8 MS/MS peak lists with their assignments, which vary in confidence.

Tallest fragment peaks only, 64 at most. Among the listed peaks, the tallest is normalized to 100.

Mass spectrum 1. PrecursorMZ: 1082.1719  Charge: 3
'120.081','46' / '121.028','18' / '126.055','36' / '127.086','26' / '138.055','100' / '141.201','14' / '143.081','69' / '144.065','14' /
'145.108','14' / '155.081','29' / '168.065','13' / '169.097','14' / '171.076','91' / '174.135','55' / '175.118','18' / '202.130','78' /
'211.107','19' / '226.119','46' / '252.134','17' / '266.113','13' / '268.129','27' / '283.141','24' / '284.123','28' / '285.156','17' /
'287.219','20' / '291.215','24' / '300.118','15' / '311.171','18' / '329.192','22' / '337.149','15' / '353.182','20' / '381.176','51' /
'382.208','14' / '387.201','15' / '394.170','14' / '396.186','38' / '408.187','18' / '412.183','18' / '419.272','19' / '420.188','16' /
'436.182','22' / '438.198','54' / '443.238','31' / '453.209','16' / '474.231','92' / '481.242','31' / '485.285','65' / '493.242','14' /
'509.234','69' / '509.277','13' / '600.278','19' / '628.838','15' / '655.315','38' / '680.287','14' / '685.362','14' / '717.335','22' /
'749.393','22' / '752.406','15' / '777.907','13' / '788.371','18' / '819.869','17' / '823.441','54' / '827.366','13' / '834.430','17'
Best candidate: [iTRAQ4plex]-GLP[Oxidation]GPP[Oxidation]GAPGPQGFQGP[Oxidation]PGEP[Oxidation]GEP[Oxidation]GASGP[Oxidation]MGPR (confidence 0.15); [iTRAQ4plex]-GLP[Oxidation]GP[Oxidation]PGAPGPQGFQGPP[Oxidation]GEP[Oxidation]GEP[Oxidation]GASGP[Oxidation]MGPR (confidence 0.15); [iTRAQ4plex]-GLP[Oxidation]GP[Oxidation]PGAP[Oxidation]GPQGFQGPPGEP[Oxidation]GEP[Oxidation]GASGP[Oxidation]MGPR (confidence 0.05)
Same sequence; the site is what is uncertain.
Fragment ions (first sequence):
175.118: y1
329.192: y3
717.335: y7
788.371: y8
827.366: y17++
202.130: b1
485.285: b4
752.406: b7
823.441: b8
174.135: a1
287.219: a2
226.119: internal GAP
252.134: internal PGP
266.113: internal PGE-H2O
268.129: internal P[Oxidation]GP
283.141: internal GPQ
284.123: internal PGE
300.118: internal GEP[Oxidation]
381.176: internal P[Oxidation]GPP[Oxidation]
396.186: internal QGP[Oxidation]P
438.198: internal P[Oxidation]GPP[Oxidation]G
493.242: internal PP[Oxidation]GAPG
509.234: internal P[Oxidation]GPP[Oxidation]GA
120.081: immonium F
145.108: intact tag

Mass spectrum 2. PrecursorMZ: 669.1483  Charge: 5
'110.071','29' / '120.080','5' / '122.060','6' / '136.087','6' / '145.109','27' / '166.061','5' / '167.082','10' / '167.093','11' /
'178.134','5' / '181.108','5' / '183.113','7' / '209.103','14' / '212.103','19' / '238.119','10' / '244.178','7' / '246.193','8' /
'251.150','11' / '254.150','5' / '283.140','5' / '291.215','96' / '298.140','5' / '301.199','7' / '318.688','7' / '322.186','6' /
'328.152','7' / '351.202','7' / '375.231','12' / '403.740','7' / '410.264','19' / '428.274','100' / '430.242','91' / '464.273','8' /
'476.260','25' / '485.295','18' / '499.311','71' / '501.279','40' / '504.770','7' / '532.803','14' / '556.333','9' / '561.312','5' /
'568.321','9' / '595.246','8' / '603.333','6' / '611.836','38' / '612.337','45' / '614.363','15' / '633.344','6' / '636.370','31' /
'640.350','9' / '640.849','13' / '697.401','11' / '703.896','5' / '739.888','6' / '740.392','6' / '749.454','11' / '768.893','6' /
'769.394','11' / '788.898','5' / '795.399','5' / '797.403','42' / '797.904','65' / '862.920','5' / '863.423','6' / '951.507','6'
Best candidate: [iTRAQ4plex]-VADALTNAVAH[Carbamidomethyl]VDDMPNALSALSDLHAHK[iTRAQ4plex] (confidence 0.60)
Fragment ions:
291.215: y1
428.274: y2
499.311: y3
636.370: y4
318.688: y4++
749.454: y5
375.231: y5++
951.507: y7
476.260: y7++
532.803: y8++
568.321: y9++
611.836: y10++
703.896: y12++
244.178: b1
430.242: b3
501.279: b4
614.363: b5
739.888: b13++
797.403: b14++
862.920: b15++
410.264: y2-H2O
697.401: b6-H2O
181.108: internal HA-CO
209.103: internal HA
212.103: internal PN
251.150: internal LH
283.140: internal PNA
322.186: internal LHA
110.071: immonium H
145.109: intact tag
612.337: y10++ M+1
740.392: b13++ M+1
797.904: b14++ M+1
863.423: b15++ M+1

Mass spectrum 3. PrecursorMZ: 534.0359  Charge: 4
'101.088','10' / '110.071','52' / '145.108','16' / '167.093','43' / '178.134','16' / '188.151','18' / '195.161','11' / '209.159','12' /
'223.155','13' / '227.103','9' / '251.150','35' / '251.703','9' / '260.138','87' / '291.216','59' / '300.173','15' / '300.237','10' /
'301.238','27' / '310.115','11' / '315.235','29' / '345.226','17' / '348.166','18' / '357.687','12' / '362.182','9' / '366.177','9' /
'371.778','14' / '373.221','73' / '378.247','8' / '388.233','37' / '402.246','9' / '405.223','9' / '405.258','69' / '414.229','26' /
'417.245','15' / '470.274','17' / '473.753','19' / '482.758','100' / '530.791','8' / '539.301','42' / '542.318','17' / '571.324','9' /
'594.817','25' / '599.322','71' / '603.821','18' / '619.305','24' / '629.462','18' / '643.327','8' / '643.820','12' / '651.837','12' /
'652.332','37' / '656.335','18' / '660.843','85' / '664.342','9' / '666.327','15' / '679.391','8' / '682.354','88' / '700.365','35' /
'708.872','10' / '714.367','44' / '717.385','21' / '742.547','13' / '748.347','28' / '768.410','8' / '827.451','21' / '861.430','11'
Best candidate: [iTRAQ4plex]-DLPETLNELHLDH[Carbamidomethyl]NK[iTRAQ4plex] (confidence 0.60); [iTRAQ4plex]-DLPETLNELHLD[Carbamidomethyl]HNK[iTRAQ4plex] (confidence 0.15)
Same sequence; the site is what is uncertain.
Fragment ions (first sequence):
291.216: y1
405.258: y2
300.173: y3++
714.367: y4
357.687: y4++
827.451: y5
414.229: y5++
482.758: y6++
539.301: y7++
603.821: y8++
660.843: y9++
717.385: y10++
260.138: b1
373.221: b2
470.274: b3
599.322: b4
700.365: b5
388.233: y2-NH3
405.223: y5-H2O++
473.753: y6-H2O++
530.791: y7-NH3++
594.817: y8-H2O++
651.837: y9-H2O++
652.332: y9-NH3++
708.872: y10-NH3++
682.354: b5-H2O
345.226: a2
571.324: a4
223.155: internal LH-CO
227.103: internal PE
251.150: internal LH
310.115: internal DH[Carbamidomethyl]
366.177: internal HLD
110.071: immonium H
145.108: intact tag

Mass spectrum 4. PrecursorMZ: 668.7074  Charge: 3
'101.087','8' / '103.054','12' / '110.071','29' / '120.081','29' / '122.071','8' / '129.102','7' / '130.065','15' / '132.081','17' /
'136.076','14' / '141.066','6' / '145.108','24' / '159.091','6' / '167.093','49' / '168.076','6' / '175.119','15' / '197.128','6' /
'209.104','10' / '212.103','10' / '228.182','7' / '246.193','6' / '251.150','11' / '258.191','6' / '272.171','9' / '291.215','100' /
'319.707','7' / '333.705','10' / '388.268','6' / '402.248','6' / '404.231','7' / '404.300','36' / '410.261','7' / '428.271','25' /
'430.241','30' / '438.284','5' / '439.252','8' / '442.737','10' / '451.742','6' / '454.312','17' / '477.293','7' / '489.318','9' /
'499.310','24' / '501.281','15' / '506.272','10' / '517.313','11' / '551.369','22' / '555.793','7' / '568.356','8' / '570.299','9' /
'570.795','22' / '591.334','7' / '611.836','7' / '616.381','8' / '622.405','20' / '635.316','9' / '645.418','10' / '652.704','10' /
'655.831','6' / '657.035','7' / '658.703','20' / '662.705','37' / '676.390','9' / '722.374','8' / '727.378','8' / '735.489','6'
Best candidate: [iTRAQ4plex]-K[iTRAQ4plex]VESLQEEIAFLK[iTRAQ4plex] and a calcium ion in place of two protons (+37.947 Da), position not fixed by the fragments (confidence 0.90)
Organism: Homo sapiens
Fragment ions:
291.215: y1
404.300: y2
551.369: y3
622.405: y4
735.489: y5
645.418: b3
570.795: b7++
635.316: b8++
727.378: b10++
662.705: parent-H2O+++
120.081: immonium F
145.108: intact tag

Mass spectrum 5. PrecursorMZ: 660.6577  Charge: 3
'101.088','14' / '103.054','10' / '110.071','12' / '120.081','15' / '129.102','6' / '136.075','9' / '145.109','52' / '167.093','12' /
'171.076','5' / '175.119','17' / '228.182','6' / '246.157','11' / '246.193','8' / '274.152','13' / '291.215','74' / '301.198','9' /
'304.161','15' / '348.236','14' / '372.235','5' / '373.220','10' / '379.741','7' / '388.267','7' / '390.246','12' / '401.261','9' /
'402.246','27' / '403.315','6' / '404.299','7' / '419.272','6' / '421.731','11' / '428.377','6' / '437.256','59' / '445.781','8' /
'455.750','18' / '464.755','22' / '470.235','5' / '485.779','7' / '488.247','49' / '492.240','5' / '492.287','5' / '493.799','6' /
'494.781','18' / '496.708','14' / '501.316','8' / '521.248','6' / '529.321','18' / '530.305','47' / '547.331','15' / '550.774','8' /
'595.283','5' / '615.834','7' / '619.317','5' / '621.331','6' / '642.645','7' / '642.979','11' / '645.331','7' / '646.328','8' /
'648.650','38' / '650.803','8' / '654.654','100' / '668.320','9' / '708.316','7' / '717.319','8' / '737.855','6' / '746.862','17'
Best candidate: no peptide assigned

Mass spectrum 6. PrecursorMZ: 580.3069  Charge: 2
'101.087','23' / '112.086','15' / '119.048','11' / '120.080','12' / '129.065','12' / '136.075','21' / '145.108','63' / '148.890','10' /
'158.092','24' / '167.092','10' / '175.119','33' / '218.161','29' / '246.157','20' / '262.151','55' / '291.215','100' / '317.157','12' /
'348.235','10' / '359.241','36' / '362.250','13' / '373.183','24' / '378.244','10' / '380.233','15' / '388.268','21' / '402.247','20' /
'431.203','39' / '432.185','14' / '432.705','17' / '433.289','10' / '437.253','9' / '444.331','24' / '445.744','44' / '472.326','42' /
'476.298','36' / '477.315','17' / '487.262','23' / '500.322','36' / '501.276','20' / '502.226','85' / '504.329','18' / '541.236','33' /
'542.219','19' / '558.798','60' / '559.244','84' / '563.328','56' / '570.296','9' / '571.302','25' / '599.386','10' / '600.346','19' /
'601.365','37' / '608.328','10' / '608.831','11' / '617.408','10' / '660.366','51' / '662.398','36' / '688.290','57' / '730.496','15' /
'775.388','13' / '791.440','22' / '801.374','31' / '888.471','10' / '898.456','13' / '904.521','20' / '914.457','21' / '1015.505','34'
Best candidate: [iTRAQ4plex]-TLLEGEE[Dehydrated]SR (confidence 0.65); [iTRAQ4plex]-TLLEGE[Dehydrated]ESR (confidence 0.25)
Same sequence; the site is what is uncertain.
Organism: Homo sapiens
Fragment ions (first sequence):
175.119: y1
262.151: y2
373.183: y3
502.226: y4
559.244: y5
688.290: y6
801.374: y7
914.457: y8
246.157: b1
359.241: b2
472.326: b3
601.365: b4
898.456: b7
158.092: y1-NH3
541.236: y5-H2O
542.219: y5-NH3
218.161: a1
444.331: a3
571.302: parent-H2O++
112.086: immonium R-NH3
145.108: intact tag

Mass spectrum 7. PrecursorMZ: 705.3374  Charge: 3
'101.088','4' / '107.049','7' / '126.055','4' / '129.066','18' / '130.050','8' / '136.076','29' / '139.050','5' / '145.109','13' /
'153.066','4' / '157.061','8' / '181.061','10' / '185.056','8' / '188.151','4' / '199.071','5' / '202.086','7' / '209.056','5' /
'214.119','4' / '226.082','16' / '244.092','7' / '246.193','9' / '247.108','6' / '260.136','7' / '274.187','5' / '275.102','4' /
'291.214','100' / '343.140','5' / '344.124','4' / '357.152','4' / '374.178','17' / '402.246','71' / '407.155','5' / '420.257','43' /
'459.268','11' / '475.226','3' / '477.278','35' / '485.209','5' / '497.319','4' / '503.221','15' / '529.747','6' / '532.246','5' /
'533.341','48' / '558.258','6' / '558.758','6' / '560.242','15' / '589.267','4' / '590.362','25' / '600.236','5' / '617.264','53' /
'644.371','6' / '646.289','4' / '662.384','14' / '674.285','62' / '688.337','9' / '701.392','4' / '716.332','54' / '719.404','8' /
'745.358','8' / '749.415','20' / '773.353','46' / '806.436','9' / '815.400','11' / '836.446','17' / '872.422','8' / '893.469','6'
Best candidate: [iTRAQ4plex]-DNENVVNE[Carbamidomethyl]YSSELEK[iTRAQ4plex] (confidence 0.55); [iTRAQ4plex]-DNE[Carbamidomethyl]NVVNEYSSELEK[iTRAQ4plex] (confidence 0.10); [iTRAQ4plex]-DNENVVNEYSSELE[Carbamidomethyl]K[iTRAQ4plex] (confidence 0.05)
Same sequence; the site is what is uncertain.
Fragment ions (first sequence):
291.214: y1
420.257: y2
533.341: y3
662.384: y4
749.415: y5
836.446: y6
260.136: b1
374.178: b2
503.221: b3
617.264: b4
716.332: b5
815.400: b6
274.187: y1-NH3
402.246: y2-H2O
644.371: y4-H2O
357.152: b2-NH3
485.209: b3-H2O
600.236: b4-NH3
475.226: a3
589.267: a4
688.337: a5
214.119: internal NV
226.082: internal NE-H2O
244.092: internal NE
136.076: immonium Y
145.109: intact tag

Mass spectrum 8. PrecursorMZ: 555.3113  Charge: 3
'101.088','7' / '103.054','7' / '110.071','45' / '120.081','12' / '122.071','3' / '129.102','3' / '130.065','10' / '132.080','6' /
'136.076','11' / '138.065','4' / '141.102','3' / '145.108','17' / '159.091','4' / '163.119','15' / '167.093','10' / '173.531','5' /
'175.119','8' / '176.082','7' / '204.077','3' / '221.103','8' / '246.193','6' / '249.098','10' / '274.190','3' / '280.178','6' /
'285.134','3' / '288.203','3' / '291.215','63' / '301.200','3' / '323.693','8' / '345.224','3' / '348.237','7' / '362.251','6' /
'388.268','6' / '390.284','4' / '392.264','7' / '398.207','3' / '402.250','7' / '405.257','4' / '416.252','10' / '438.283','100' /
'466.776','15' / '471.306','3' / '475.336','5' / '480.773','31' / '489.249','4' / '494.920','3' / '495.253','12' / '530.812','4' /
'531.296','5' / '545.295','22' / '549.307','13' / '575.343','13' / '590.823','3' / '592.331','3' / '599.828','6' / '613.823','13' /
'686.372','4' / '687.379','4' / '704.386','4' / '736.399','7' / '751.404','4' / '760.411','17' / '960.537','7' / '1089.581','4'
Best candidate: [iTRAQ4plex]-FK[iTRAQ4plex]D[Dehydrated]LGEEHFK[iTRAQ4plex] (confidence 0.80); [iTRAQ4plex]-FK[iTRAQ4plex]DLGE[Dehydrated]EHFK[iTRAQ4plex] (confidence 0.05)
Same sequence; the site is what is uncertain.
Organism: Bos taurus
Fragment ions (first sequence):
291.215: y1
438.283: y2
575.343: y3
704.386: y4
416.252: b5++
960.537: b6
480.773: b6++
1089.581: b7
545.295: b7++
613.823: b8++
274.190: y1-NH3
686.372: y4-H2O
549.307: parent-H2O+++
285.134: internal HF
110.071: immonium H
120.081: immonium F
145.108: intact tag

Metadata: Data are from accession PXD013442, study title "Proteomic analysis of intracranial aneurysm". Derived from Homo sapiens. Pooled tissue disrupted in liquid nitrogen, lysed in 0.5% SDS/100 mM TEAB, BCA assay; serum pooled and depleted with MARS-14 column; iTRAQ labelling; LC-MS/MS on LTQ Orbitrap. Experimental condition: material: brain vessel tissue; groups in itraq mix: control and three intracranial aneurysm subgroups (pooled). Proteins were digested with trypsin. Spectra were recorded on LTQ Orbitrap using HCD fragmentation.